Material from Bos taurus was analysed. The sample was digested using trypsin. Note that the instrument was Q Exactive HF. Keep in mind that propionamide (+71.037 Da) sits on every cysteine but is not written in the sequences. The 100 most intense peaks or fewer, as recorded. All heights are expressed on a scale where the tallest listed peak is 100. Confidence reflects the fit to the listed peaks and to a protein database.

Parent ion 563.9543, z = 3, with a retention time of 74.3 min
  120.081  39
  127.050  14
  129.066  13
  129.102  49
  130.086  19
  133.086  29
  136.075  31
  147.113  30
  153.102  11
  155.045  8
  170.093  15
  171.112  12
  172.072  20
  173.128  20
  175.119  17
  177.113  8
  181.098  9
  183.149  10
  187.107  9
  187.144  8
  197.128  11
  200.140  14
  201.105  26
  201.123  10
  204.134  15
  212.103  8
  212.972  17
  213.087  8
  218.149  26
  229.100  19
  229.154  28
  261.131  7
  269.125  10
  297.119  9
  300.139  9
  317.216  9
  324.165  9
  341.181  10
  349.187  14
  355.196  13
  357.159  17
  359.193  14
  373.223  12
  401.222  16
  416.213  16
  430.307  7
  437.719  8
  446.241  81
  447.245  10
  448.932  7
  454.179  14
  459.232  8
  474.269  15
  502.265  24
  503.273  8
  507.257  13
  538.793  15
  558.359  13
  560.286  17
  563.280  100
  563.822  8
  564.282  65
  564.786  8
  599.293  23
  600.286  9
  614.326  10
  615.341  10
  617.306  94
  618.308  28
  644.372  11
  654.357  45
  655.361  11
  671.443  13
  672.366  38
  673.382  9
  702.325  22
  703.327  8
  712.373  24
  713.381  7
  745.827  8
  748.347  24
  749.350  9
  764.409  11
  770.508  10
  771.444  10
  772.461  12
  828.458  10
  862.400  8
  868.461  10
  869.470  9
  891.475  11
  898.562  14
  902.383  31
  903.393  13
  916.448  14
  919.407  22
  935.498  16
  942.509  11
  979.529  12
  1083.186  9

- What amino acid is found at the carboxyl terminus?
  Residue: lysine (K).

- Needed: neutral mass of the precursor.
  That works out to 1688.841 Da: (m/z − 1.00728) × 3.

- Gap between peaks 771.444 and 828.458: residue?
  Delta = 57.014; match: glycine (G) (residue mass 57.021).

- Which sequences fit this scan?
  1. TPVGFIGVGNMGNPMAK - confident, 98%

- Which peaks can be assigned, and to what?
  617.31 -> y6; 446.24 -> y4; 129.10 -> y1-H2O; 654.36 -> b7-H2O; 120.08 -> imm(F); 672.37 -> b7; 902.38 -> y9-NH3; 147.11 -> y1; 618.31 -> y6 isotope; 218.15 -> y2; 502.27 -> b5; 748.35 -> y7; 919.41 -> y9; 130.09 -> y1-NH3; 560.29 -> y5; 474.27 -> a5; 200.14 -> y2-H2O; 349.19 -> y3; 903.39 -> y9-NH3 isotope; 355.20 -> b4; 171.11 -> a2; 655.36 -> b7-H2O isotope; 644.37 -> a7; 942.51 -> b10; 771.44 -> b8; 615.34 -> b6; 201.12 -> y2-NH3; 447.25 -> y4 isotope; 828.46 -> b9; 269.13 -> internal-GNP; 749.35 -> y7 isotope; 181.10 -> b2-H2O; 600.29 -> y6-NH3; 300.14 -> internal-PMA; 503.27 -> b5 isotope; 862.40 -> y8

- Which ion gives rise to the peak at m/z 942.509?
  The ion observed at m/z 942.509 is b10. It represents the first 10 residues (TPVGFIGVGN), charge 1+.

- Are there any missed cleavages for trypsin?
  Zero missed sites.

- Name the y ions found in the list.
  y1, y2, y3, y4, y5, y6, y7, y8 and y9.